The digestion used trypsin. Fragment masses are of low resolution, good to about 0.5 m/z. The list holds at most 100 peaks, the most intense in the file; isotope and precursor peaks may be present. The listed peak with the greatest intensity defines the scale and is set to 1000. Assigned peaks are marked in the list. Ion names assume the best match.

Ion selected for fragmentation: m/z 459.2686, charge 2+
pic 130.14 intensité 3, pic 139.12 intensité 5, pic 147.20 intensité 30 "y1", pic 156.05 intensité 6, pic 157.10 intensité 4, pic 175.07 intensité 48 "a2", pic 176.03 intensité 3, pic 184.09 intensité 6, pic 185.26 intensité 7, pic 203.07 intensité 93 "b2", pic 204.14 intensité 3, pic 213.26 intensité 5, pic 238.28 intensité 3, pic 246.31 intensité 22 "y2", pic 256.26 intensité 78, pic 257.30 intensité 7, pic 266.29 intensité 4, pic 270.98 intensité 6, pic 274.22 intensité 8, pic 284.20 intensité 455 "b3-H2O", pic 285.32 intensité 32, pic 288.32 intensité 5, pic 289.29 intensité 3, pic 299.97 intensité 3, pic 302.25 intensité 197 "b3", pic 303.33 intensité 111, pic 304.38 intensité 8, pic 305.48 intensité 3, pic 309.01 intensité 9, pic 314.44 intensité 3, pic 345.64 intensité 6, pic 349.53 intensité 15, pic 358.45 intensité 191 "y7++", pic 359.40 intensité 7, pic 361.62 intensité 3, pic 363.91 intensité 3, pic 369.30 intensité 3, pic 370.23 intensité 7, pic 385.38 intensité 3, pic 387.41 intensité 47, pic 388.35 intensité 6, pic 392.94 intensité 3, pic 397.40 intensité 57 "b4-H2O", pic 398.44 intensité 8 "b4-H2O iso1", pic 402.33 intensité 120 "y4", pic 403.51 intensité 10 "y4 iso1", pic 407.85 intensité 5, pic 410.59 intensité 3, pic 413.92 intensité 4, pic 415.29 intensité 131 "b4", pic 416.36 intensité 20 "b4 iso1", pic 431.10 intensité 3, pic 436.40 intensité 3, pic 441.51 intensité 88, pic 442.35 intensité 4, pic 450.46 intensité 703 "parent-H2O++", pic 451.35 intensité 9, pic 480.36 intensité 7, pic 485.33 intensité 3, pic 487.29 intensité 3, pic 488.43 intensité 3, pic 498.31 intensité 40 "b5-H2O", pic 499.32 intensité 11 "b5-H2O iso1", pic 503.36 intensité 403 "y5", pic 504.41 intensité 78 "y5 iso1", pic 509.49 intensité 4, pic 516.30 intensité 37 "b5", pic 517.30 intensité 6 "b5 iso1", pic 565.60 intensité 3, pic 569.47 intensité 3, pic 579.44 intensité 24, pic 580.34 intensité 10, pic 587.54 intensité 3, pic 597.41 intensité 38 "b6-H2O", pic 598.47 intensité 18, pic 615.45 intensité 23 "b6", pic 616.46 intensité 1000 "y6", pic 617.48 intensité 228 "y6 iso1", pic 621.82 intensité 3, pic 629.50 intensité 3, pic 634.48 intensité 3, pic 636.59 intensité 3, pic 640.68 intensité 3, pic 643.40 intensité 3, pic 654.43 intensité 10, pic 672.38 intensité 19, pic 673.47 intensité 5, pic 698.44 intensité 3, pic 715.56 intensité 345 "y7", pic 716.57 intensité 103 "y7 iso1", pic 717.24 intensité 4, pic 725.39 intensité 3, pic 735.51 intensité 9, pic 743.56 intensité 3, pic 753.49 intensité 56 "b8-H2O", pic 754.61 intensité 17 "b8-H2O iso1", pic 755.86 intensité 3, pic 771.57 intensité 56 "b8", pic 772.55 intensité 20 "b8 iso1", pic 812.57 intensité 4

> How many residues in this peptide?
The peptide is 9 residues long.

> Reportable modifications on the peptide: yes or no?
Modifications to report: none.

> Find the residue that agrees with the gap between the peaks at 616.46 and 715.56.
The observed gap, 99.10, agrees with the residue mass of valine (V), 99.07.

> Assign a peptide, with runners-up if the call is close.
{"DSVLTVGVK": "99%"}